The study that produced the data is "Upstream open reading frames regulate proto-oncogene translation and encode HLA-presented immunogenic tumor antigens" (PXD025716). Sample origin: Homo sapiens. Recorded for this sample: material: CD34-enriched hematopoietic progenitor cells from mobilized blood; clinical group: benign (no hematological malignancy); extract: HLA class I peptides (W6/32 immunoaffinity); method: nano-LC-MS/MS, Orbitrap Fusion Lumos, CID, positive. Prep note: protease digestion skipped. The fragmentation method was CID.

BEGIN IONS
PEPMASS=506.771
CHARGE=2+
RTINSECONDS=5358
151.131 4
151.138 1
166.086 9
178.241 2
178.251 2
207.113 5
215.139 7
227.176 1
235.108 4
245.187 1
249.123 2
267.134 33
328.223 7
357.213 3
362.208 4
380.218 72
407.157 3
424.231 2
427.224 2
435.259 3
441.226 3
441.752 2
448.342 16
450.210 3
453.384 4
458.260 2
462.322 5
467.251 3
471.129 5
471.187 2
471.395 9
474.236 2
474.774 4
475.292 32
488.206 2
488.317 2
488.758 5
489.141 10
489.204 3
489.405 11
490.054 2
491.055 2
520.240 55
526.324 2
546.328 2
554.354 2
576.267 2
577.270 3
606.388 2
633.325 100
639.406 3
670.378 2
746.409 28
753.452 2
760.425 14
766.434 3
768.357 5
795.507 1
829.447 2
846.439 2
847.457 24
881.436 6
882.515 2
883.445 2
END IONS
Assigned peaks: y1 (166.086) | y2 (267.134) | y3 (380.218) | y5 (606.388) | b2 (235.108) | b4 (407.157) | b5 (520.240) | b6 (633.325) | b7 (746.409) | b8 (847.457) | y2-H2O (249.123) | y3-H2O (362.208) | y4-H2O (475.292) | y7-H2O (760.425) | b8-H2O (829.447) | a2 (207.113) | int(LT) (215.139) | int(II) (227.176) | int(ILT) (328.223)
Matches:
* AYGDIILTF [99%]
Explained intensity: 73% | Bond coverage: 6 of 8 | Protein match: TELO2-interacting protein 1 homolog (TTI1, O43156) | Residues: 134-142 | Taxon: Homo sapiens | Residues whose order the peaks leave open: A1-Y2, G3-D4
Looks chimeric with: ALLDIIRSL, charge 2, m/z 507.32; its peaks: y4 (488.317) | b5 (526.324) | b6 (639.406) | b7 (795.507)